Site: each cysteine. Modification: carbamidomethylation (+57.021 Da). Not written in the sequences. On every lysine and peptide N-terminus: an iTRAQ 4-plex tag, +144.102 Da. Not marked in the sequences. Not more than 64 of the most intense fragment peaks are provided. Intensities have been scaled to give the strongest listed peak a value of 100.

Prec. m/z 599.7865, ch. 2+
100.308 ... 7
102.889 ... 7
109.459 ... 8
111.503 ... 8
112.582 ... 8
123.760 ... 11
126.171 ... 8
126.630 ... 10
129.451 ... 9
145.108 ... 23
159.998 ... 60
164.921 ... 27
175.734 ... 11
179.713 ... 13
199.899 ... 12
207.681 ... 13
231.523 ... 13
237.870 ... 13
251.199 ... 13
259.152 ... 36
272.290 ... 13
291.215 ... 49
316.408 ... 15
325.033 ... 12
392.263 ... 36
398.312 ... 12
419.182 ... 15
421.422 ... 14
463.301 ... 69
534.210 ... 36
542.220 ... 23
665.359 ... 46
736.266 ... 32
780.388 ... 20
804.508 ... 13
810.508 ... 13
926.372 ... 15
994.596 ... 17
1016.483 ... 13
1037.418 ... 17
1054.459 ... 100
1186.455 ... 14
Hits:
  NCDSDATK: secure, 99%
PTMs: only the fixed ones
Calculated mass: 1197.5539 Da
Error: +3.8 ppm
Backbone bonds with an ion: 6 of 7
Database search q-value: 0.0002
Protein match: Tryptophan--tRNA ligase, cytoplasmic (Wars1, P32921)
Fragment assignments: {"y1": 291.215, "y2": 392.263, "y3": 463.301, "y5": 665.359, "y6": 780.388, "b1": 259.152, "b2": 419.182, "b3": 534.210, "b5": 736.266, "cleaved tag": 145.108}

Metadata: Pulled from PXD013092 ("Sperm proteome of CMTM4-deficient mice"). organism=Mus musculus. Sample details: material: sperm; itraq mix: Cmtm4 knockout and wild type. The enzyme used for digestion was trypsin. Instrument for these spectra: Q Exactive.